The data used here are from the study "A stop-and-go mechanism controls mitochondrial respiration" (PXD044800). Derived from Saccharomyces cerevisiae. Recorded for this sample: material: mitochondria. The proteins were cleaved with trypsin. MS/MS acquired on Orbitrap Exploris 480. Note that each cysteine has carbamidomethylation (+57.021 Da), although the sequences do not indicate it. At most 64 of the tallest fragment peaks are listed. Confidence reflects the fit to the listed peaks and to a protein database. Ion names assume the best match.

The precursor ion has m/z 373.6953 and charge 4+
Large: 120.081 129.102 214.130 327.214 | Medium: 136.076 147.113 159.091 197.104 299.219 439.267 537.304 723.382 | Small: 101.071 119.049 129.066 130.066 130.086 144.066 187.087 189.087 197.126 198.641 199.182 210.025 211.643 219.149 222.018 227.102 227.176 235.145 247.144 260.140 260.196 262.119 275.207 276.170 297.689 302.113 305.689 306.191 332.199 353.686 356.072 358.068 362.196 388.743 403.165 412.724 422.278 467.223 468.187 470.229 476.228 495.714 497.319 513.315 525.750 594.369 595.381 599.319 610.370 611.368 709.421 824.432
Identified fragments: 120.08 [imm F], 129.10 [y1-H2O], 130.09 [y1-NH3], 147.11 [y1], 159.09 [imm W], 197.10 [b2-NH3], 211.64 [y3(2+)], 214.13 [b2], 227.10 [int(PE)], 275.21 [y2], 276.17 [int(FK)], 299.22 [a3], 302.11 [int(WD)], 327.21 [b3], 353.69 [y5-NH3(2+)], 362.20 [y5(2+)], 403.17 [int(DTW)], 412.72 [y6(2+)], 422.28 [y3], 470.23 [y7(2+)], 525.75 [y8-H2O(2+)], 537.30 [y4], 723.38 [y5], 824.43 [y6]
Peptide matches:
1. GRIPEDTWDFKK	99%
Chemical formula: C68H102N18O20
Monoisotopic mass: 1490.7518 Da
Mass error: +0.2 ppm
Explained intensity: 65%
Backbone bonds with an ion: 9 of 11
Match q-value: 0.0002
Protein: Pyruvate dehydrogenase E1 component subunit alpha, mitochondrial (PDA1, P16387)
Position in protein: 402-413
Order not shown by the fragments: G1-R2, P4-E5